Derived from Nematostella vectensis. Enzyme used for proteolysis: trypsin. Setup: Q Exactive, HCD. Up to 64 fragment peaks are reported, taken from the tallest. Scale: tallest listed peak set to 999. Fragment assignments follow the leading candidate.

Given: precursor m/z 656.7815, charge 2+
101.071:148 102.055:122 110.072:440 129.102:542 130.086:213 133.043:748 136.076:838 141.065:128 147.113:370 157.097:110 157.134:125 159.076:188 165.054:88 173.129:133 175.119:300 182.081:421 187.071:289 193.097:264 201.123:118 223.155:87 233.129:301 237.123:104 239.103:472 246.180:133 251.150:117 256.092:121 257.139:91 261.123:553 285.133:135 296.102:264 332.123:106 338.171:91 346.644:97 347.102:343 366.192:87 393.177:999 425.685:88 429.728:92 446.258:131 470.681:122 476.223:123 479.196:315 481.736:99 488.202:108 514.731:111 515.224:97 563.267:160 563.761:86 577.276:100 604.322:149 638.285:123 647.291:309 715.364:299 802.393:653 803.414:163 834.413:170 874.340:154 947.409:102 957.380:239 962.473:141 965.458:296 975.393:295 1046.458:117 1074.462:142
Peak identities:
101.071	Q immonium
102.055	E immonium
133.043	C(cam) immonium
136.076	Y immonium
182.081	y1
239.103	y2
338.171	y3
479.196	b8-H2O²⁺
488.202	b8²⁺
515.224	b4
874.340	b7
957.380	b8-H2O
975.393	b8
1074.462	b9
Plausible peptides:
1. NDREC[Carbamidomethyl]QATVGY [near certain, 99%]
PTMs: carbamidomethylation on C5
Elemental formula: C52H81N17O21S
Cleavages seen: 5 of 10
Cleavage: one end was not made by the enzyme